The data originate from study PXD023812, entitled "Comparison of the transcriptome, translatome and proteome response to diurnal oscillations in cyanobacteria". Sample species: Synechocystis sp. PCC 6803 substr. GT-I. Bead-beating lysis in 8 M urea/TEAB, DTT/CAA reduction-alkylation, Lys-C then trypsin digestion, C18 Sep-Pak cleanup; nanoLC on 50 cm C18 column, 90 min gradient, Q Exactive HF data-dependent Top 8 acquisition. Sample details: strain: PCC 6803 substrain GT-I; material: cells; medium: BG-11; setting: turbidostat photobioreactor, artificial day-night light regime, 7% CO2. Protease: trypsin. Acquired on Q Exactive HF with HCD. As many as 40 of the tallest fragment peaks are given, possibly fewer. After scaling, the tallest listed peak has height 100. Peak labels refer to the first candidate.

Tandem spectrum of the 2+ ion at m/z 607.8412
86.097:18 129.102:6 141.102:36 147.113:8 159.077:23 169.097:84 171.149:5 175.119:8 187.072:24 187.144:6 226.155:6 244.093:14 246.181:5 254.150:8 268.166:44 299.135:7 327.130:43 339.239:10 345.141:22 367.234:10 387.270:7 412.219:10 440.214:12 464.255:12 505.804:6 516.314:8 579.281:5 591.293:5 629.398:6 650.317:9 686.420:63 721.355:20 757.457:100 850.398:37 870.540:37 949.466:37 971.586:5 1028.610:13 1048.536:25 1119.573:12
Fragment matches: 86.10: imm(L/I), 159.08: a2, 175.12: y1, 187.07: b2, 244.09: b3, 327.13: b4-H2O, 345.14: b4, 387.27: y3, 440.21: b5-H2O, 505.80: y10-H2O²⁺, 516.31: y4, 629.40: y5, 686.42: y6, 757.46: y7, 870.54: y8, 971.59: y9, 1028.61: y10
First choice: DAGTIAGLEVLR
Confidence: near certain, 99%
Modifications: none | Elemental formula: C52H91N15O18 | Theoretical neutral mass: 1213.6667 Da | Bond coverage: 9 of 11 | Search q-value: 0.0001 | Source protein: Chaperone protein dnaK1 (dnaK1, Q55154) | Taxon: Synechocystis sp. | Measured neutral mass: 1213.668 Da | Order not fixed by the main ion series: D1-A2, V10-L11